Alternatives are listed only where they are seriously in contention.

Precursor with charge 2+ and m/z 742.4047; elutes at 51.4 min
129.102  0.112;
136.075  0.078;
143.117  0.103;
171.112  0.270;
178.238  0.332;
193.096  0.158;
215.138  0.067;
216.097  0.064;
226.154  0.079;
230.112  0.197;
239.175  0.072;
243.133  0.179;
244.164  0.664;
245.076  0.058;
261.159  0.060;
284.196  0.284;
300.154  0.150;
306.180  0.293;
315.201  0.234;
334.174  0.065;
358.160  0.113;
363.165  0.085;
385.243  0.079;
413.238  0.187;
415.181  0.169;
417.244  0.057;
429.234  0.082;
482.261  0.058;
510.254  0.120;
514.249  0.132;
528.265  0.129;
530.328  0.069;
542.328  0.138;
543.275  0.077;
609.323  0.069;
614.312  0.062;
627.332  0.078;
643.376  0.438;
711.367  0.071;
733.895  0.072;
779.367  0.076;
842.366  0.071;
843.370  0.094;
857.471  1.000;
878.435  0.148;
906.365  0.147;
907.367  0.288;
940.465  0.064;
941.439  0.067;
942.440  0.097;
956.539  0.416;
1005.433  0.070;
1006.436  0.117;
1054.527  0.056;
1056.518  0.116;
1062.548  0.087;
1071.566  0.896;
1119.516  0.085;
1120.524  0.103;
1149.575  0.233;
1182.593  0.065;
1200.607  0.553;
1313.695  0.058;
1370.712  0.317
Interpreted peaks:
129.102: y1-18
143.117: a2
171.112: b2
215.138: internal LE-28
216.097: internal TN
226.154: y2-18
243.133: internal LE
244.164: y2
245.076: internal ED
284.196: b3
300.154: internal GLE
315.201: y3
358.160: internal LED
385.243: a4
413.238: b4
415.181: internal GLED
510.254: b5-18
528.265: b5
542.328: y5
609.323: b6-18
627.332: b6
643.376: y6
733.895: prec-17^2
857.471: y8
956.539: y9
1056.518: b10
1071.566: y10
1182.593: y11-18
1200.607: y11
1313.695: y12
1370.712: y13
Likeliest peptide: IGLEDVDVTNLAPK
Match confidence: 0.99
Alternatives: none found
Modified residues: none; Chemical formula: C65H110N16O23; Theoretical neutral mass: 1482.7930 Da; Precursor error: +1.3 ppm; Share of listed intensity explained: 66%; Cleavages seen: 11 of 13; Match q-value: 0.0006; From protein: ABC transporter G family member 34 (ABCG34, Q7PC87); Position in protein: 87-100; Neutral mass: 1482.795 Da

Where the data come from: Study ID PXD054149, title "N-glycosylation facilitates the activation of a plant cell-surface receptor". Species of origin: Arabidopsis thaliana. The sample: material: seedlings, MIK2-HA gel band; genotype: 35S::MIK2-HA overexpression; time: 2 weeks; medium: 1/2 MS plates; extract: anti-HA immunoprecipitation, in-gel trypsin digest. Peptides were produced with trypsin as the protease. Fragment spectra were generated by HCD and measured on Orbitrap Fusion Lumos.